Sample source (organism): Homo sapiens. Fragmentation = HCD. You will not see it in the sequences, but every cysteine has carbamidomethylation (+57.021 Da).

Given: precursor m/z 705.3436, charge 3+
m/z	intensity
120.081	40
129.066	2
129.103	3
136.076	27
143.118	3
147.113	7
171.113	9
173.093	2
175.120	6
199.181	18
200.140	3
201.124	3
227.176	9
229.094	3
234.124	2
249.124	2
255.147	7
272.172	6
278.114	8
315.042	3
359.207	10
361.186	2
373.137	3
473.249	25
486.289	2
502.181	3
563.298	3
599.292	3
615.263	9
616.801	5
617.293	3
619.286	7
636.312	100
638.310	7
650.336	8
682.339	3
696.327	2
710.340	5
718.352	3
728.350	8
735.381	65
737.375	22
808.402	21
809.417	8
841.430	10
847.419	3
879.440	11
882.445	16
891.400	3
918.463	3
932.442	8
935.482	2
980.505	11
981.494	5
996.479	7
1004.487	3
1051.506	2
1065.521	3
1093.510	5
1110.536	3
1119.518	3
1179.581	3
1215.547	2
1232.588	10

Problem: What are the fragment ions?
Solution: {"y1 +R": 175.120, "y2 +P": 272.172, "y3 +S": 359.207, "y4 +N": 473.249, "y5 +Y": 636.312, "y6 +V": 735.381, "y7 +F": 882.445, "y8 +N": 996.479, "y9 +N": 1110.536, "b4": 599.292, "b7 +ELY": 1004.487, "y2-NH3": 255.147, "y5-NH3": 619.286, "y6-NH3": 718.352, "y9-NH3": 1093.510, "b9-NH3": 1215.547, "int(NN)": 229.094, "int(YN)": 278.114, "int(NFV)": 361.186, "imm(F)": 120.081, "imm(Y)": 136.076}

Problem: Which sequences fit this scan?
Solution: (ac)-LWEQELYNNFVYNSPR
ID confidence: very strong

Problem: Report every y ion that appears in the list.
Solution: y1, y2, y3, y4, y5, y6, y7, y8 and y9.

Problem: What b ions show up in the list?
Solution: b4 and b7.

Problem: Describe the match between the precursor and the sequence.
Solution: m/z (calc) = 705.3374; error = +8.7 ppm.